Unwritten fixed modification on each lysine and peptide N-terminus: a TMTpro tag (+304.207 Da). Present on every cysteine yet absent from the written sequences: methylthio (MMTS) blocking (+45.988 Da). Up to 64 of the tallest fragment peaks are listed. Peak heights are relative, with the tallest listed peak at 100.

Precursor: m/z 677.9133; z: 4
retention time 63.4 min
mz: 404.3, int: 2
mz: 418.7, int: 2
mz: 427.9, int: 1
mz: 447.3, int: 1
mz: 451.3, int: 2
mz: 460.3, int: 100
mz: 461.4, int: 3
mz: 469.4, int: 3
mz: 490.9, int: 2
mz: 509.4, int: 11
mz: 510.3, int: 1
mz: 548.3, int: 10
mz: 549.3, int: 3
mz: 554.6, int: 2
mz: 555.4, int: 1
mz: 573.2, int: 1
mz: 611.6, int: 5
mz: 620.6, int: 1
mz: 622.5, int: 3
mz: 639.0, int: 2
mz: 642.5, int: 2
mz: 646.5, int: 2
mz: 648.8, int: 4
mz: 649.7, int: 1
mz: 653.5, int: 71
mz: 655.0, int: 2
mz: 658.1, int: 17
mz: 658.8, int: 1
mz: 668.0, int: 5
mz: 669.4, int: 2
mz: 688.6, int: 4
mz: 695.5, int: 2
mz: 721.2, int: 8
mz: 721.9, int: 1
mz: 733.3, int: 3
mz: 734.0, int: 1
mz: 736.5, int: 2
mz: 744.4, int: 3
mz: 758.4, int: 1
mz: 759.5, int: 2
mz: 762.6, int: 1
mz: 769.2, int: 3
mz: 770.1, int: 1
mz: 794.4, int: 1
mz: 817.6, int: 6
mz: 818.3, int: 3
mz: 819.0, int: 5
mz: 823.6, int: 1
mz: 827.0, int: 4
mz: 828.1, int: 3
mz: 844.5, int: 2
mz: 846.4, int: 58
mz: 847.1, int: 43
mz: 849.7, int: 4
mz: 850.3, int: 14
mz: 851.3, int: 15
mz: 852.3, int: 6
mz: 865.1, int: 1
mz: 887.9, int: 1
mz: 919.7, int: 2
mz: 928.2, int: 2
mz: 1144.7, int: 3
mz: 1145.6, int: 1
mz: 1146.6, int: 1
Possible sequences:
#1 VKT(+79.97)PEMIIQKPK, 99%
PTMs: phosphorylation on T3 | Calculated mass: 2707.6218 Da | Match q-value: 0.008 | Protein match: Neuroblast differentiation-associated protein AHNAK (AHNAK, Q09666) | Residues: 488-499 | Protein's organism: Homo sapiens | Residues whose order the peaks leave open: K2-T3, P4-E5, I8-K10, P11-K12
Annotated peaks:
  548.3 y2
  611.6 y5²⁺
  668.0 y6²⁺
  846.4 y9²⁺
  404.3 b1
  622.5 b5²⁺
  744.4 b7²⁺
  460.3 b3-H3PO4²⁺
  721.2 b10³⁺ or b11-H3PO4³⁺
  653.5 precursor-H3PO4⁴⁺
  549.3 y2 M+1

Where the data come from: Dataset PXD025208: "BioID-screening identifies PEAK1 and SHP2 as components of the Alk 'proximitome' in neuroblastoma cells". organism=Homo sapiens. The study used BioID proximity labelling to identify proteins near the receptor tyrosine kinase ALK in neuroblastoma cells. Cells expressing inducible ALK-BirA* fusions were stimulated with ALKAL ligands with or without the ALK inhibitor lorlatinib. Biotinylated proteins were pulled down and quantified by TMT multiplexing. The sample: strain: neuroblastoma cell line expressing inducible ALK-BirA*; material: cells; extract: streptavidin pull-down of biotinylated proteins. The sample was digested using trypsin. Fragmentation: CID; instrument: Orbitrap Fusion Lumos. Fragment tolerance: 0.5 m/z.